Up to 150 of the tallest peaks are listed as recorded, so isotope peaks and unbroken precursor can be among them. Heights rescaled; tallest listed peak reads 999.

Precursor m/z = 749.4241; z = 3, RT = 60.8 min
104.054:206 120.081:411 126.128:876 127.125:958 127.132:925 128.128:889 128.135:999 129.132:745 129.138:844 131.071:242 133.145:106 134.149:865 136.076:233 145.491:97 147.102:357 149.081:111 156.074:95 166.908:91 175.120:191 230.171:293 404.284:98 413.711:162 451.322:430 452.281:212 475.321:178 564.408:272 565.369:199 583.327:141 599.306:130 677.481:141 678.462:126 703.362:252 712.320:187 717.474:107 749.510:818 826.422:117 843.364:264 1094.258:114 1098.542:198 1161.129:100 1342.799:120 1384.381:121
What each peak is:
  128.14 reporter ion
  127.13 reporter ion
  127.13 reporter ion
  128.13 reporter ion
  126.13 reporter ion
  134.15 reporter ion
  129.14 reporter ion
  129.13 reporter ion
  451.32 y1+
  120.08 immonium F
  564.41 y2+
  452.28 b1+
  104.05 immonium M
  1098.54 b7+
  583.33 b2+
  677.48 y3+
  826.42 b4+
  133.15 reporter ion
Rank 1: [+304.2071]-FMQDASNVMQLLLK[+304.2071] - 99%
PTMs: a TMTpro tag on the N-terminus and a TMTpro tag on K14
Formula: C88[13C]14H170N20[15N]4O27S2
Monoisotopic mass: 2245.2460 Da
Matched intensity: 67%
Protein match: Ran-binding protein 6 (Ranbp6, Q8BIV3)
Species: Mus musculus
Residues the ladder does not order: Q3-D4, A5-N7, V8-L11

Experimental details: The origin of the sample is Mus musculus. Experimental condition: material: medial prefrontal cortex. Proteins were proteolysed with trypsin. The instrument used was Orbitrap Fusion Lumos.